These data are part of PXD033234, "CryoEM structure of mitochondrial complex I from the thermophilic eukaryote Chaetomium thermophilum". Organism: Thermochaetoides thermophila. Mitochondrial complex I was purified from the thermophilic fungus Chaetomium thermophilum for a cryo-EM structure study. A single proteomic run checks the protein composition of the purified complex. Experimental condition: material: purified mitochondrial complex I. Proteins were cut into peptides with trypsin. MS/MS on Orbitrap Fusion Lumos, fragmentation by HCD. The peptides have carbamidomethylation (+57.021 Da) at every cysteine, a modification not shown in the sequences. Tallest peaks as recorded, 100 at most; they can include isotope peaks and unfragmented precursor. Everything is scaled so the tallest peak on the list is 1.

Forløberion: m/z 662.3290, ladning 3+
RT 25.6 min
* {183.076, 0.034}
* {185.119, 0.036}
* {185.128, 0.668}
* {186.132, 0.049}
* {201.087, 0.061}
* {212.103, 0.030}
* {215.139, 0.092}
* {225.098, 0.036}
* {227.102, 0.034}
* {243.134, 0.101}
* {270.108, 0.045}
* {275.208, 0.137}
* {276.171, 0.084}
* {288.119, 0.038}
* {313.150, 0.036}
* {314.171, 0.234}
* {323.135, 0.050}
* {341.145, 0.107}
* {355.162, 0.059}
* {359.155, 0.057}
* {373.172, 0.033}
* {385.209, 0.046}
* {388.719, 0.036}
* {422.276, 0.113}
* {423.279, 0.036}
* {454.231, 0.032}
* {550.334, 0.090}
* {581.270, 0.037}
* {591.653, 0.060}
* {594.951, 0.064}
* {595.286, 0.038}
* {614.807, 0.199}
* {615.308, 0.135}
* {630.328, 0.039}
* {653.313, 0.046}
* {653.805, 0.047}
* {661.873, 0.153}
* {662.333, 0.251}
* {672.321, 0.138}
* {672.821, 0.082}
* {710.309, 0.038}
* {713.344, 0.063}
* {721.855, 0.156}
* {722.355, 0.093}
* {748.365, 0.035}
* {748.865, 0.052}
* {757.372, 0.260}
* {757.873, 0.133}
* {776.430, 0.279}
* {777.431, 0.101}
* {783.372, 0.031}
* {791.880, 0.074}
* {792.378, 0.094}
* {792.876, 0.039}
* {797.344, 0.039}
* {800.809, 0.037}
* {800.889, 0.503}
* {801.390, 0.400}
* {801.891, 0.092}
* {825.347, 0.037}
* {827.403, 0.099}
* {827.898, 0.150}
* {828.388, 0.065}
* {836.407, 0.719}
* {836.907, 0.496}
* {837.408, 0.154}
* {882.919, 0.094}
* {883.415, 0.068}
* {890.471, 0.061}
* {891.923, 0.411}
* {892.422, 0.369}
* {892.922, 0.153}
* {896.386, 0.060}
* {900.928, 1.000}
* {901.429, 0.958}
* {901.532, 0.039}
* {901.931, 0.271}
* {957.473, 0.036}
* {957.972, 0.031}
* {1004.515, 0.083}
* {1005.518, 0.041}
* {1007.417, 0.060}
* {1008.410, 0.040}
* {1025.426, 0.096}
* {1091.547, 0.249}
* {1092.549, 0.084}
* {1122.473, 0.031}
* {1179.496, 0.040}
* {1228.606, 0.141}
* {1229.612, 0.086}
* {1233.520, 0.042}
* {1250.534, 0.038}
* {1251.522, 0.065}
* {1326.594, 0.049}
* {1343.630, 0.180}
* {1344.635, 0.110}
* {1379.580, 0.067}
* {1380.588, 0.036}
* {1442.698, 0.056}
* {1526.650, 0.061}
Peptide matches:
* ALEASAVDHSNNPEQFKK, probability 99%
Modified residues: none; Calculated mass: 1983.9650 Da; Mass error: +0.1 ppm; Intensity explained: 87%; Backbone bonds with an ion: 15 of 17; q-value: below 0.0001; Residues whose order the peaks leave open: S5-A6
Ions assigned:
  183.076 int(EA-H2O)
  185.128 b2
  186.132 b2 M+1
  201.087 int(EA)
  212.103 int(NP)
  215.139 int(LE-CO)
  225.098 int(HS)
  227.102 int(PE)
  243.134 int(LE)
  270.108 int(EAS-H2O)
  275.208 y2
  276.171 int(FK)
  288.119 int(EAS)
  314.171 b3
  323.135 int(NPE-H2O)
  341.145 int(NPE)
  355.162 int(PEQ)
  359.155 int(EASA)
  373.172 int(SAVD)
  385.209 b4
  388.719 y6 2+
  422.276 y3
  423.279 y3 M+1
  454.231 b5-H2O
  550.334 y4
  614.807 y10 2+
  615.308 y10 2+ M+1
  630.328 int(PEQFK)
  653.805 b13 2+
  662.333 precursor 3+
  672.321 y11 2+
  672.821 y11 2+ M+1
  713.344 y12-NH3 2+
  721.855 y12 2+
  722.355 y12 2+ M+1
  748.365 y13-H2O 2+
  748.865 y13-NH3 2+
  757.372 b8
  776.430 y6
  777.431 y6 M+1
  791.880 y14-H2O 2+
  792.378 y14-NH3 2+
  792.876 y14-NH3 2+ M+1
  800.889 y14 2+
  801.390 y14 2+ M+1
  801.891 y14 2+ M+2
  827.403 y15-H2O 2+
  827.898 y15-NH3 2+
  836.407 y15 2+
  836.907 y15 2+ M+1
  837.408 y15 2+ M+2
  890.471 y7
  891.923 y16-H2O 2+
  892.422 y16-H2O 2+ M+1
  892.922 y16-H2O 2+ M+2
  900.928 y16 2+
  901.429 y16 2+ M+1
  901.931 y16 2+ M+2
  957.473 y17 2+
  957.972 y17 2+ M+1
  1004.515 y8
  1005.518 y8 M+1
  1091.547 y9
  1092.549 y9 M+1
  1228.606 y10
  1229.612 y10 M+1
  1343.630 y11
  1344.635 y11 M+1
  1442.698 y12